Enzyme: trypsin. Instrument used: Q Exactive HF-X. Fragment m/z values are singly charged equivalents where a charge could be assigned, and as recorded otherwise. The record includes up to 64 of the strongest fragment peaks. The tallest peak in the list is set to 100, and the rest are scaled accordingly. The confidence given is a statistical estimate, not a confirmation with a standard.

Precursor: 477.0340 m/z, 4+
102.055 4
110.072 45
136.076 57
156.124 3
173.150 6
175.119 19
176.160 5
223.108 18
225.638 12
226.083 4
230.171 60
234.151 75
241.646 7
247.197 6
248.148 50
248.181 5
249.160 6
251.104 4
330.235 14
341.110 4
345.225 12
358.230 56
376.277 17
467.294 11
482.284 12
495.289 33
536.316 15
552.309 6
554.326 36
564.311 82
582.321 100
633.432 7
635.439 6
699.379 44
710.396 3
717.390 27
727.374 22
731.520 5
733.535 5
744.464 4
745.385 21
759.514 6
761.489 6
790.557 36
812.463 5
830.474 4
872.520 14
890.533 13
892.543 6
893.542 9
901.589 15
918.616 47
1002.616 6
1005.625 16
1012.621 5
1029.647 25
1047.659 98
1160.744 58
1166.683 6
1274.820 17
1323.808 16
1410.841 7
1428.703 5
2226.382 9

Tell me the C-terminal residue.
Lysine [K].

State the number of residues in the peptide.
It has 10 residues.

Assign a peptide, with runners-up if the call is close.
(+229.16)-QHSYIEQGK(+229.16)K(+229.16)
Confidence: 99%
Not ruled out: none

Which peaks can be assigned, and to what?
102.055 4 immonium E
110.072 45 immonium H
136.076 57 immonium Y
156.124 3 unassigned
173.150 6 unassigned
175.119 19 unassigned
176.160 5 unassigned
223.108 18 internal-SY-CO
225.638 12 unassigned
226.083 4 unassigned
230.171 60 tag ion
234.151 75 unassigned
241.646 7 unassigned
247.197 6 unassigned
248.148 50 b2²⁺
248.181 5 unassigned
249.160 6 unassigned
251.104 4 internal-SY
330.235 14 a1
341.110 4 unassigned
345.225 12 unassigned
358.230 56 b1
376.277 17 y1
467.294 11 a2
482.284 12 unassigned
495.289 33 b2
536.316 15 unassigned
552.309 6 unassigned
554.326 36 a3
564.311 82 b3-H2O
582.321 100 b3
633.432 7 unassigned
635.439 6 unassigned
699.379 44 unassigned
710.396 3 unassigned
717.390 27 a4
727.374 22 b4-H2O
731.520 5 unassigned
733.535 5 y2
744.464 4 unassigned
745.385 21 b4
759.514 6 unassigned
761.489 6 unassigned
790.557 36 y3
812.463 5 unassigned
830.474 4 unassigned
872.520 14 unassigned
890.533 13 unassigned
892.543 6 unassigned
893.542 9 unassigned
901.589 15 y4-NH3
918.616 47 y4
1002.616 6 unassigned
1005.625 16 unassigned
1012.621 5 unassigned
1029.647 25 y5-H2O
1047.659 98 y5
1160.744 58 y6
1166.683 6 unassigned
1274.820 17 unassigned
1323.808 16 y7
1410.841 7 y8
1428.703 5 unassigned
2226.382 9 unassigned